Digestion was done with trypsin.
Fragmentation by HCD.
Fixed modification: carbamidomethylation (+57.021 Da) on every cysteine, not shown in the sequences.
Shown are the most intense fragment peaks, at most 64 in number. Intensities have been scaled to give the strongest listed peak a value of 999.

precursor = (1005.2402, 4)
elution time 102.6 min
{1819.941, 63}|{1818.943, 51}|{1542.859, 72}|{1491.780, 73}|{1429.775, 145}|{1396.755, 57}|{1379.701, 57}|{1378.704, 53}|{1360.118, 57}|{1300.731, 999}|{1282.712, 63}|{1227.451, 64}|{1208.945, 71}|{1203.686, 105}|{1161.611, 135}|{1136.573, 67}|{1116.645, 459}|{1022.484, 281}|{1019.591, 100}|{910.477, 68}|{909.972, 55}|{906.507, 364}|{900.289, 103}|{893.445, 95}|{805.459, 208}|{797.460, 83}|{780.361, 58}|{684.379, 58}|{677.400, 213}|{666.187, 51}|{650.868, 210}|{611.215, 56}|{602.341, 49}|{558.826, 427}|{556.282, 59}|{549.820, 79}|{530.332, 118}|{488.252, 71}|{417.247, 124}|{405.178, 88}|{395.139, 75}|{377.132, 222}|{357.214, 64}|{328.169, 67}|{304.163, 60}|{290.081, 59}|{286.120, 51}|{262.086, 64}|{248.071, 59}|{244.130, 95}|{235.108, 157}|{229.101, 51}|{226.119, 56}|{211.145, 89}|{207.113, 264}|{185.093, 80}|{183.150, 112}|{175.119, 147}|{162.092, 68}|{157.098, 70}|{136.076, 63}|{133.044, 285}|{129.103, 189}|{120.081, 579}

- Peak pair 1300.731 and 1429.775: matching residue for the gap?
  Gap of 129.044 observed, consistent with residue mass 129.043 for glutamate (E).

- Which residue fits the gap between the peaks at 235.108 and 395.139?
  For a gap of 160.031, the match is cysteine (C) with carbamidomethylation, with residue mass 160.031.

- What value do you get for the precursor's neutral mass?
  The neutral mass is 4016.932 Da, from (m/z − 1.00728) × 4.

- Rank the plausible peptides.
  FSCTDCEPMVIDKLPFDKYELEPSPLTQFILER
Probability correct: 0.99
Other possibilities: none close

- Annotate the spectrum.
  y11 1300.731
imm(F) 120.081
y9 1116.645
y9^2+ 558.826
y7 906.507
imm(C(cam)) 133.044
a2 207.113
b3-H2O 377.132
y5 677.400
y11^2+ 650.868
y6 805.459
b2 235.108
y1 175.119
y12 1429.775
y19^2+ 1161.611
y3 417.247
y4 530.332
internal LP-CO 183.150
y10 1203.686
b7 900.289
y8 1019.591
internal DK 244.130
internal LP 211.145
internal PS 185.093
y9-H2O^2+ 549.820
b3 395.139
y13 1542.859
internal PFDK 488.252
internal PS-CO 157.098
internal PMV 328.169
internal IDK 357.214
internal CT 262.086
b10 1227.451
y11-H2O 1282.712
imm(Y) 136.076
y2 304.163
internal PMVID 556.282
internal CE 290.081
internal SC 248.071
internal PMVIDK 684.379
internal PFDKYE 780.361
b5 611.215
internal PM 229.101
y10^2+ 602.341

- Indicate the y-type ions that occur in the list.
  y1, y2, y3, y4, y5, y6, y7, y8, y9, y10, y11, y12, y13 and y19.